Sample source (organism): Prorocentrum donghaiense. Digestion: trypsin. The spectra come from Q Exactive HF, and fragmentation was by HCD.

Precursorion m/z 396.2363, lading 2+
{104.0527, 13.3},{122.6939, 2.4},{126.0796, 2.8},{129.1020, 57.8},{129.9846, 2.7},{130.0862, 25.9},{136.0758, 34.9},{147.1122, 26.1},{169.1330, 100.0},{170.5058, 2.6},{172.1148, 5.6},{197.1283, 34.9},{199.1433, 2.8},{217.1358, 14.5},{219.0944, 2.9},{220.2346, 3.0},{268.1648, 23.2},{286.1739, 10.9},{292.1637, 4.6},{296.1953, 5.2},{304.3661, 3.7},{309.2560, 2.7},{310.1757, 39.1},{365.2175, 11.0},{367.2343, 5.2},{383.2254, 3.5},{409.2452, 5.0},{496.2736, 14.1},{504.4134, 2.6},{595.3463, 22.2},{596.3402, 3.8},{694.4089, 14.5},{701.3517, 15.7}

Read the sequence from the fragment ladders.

Precursor neutral mass is 790.458 Da (m/z 396.2363, charge state 2+).

y-ion series, C-terminus onward, starting at 19.018 (water plus a proton):
y1 147.1122: +128.0944 = K
y2 310.1757: +163.0635 = Y
y3 409.2452: +99.0695 = V
y4 496.2736: +87.0284 = S
y5 595.3463: +99.0727 = V
y6 694.4089: +99.0626 = V
The last y ion falls 97.06 short of MH+, which corresponds to P

With a proton (1.007) as the starting point, the b ladder from the N-terminus reads:
b2 197.1283: +196.1210 = a gap consistent with P + V
b3 296.1953: +99.0670 = V
b4 383.2254: +87.0301 = S
Subtract the last b ion from the whole peptide (MH+, less water): 390.23 = a gap of unknown composition

With a calculated mass of 790.459 Da, PVVSVYK is the matched peptide.

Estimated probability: 0.99
Fragment annotation:
| m/z | ion |
|---|---|
| 147.11 | y1 +K |
| 310.18 | y2 +Y |
| 409.25 | y3 +V |
| 496.27 | y4 +S |
| 595.35 | y5 +V |
| 694.41 | y6 +V |
| 197.13 | b2 +PV |
| 296.20 | b3 +V |
| 383.23 | b4 +S |
| 129.10 | y1-H2O |
| 130.09 | y1-NH3 |
| 292.16 | y2-H2O |
| 365.22 | b4-H2O |
| 169.13 | a2 |
| 199.14 | VV internal |
| 268.16 | VVS-H2O internal |
| 286.17 | VVS internal |
| 136.08 | imm Y |